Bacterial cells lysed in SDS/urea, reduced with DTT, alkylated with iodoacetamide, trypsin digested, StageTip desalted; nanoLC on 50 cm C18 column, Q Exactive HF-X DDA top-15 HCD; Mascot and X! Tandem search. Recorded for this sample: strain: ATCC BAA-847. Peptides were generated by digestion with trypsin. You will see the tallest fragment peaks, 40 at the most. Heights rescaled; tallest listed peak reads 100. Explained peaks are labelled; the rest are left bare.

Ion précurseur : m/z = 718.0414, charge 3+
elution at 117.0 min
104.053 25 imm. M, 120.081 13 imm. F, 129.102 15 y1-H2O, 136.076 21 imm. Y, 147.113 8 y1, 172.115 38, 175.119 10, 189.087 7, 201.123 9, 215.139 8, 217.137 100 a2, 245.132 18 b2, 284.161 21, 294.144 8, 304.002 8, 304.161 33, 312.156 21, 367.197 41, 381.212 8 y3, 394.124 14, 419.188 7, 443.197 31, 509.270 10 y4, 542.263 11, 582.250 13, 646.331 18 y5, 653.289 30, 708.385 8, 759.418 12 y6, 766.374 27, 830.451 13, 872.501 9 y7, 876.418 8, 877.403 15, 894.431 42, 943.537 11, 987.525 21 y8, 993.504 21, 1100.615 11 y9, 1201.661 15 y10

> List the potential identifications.
MITSLYNQTLDILHQSFK
Confidence: 99%

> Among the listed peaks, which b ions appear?
b2.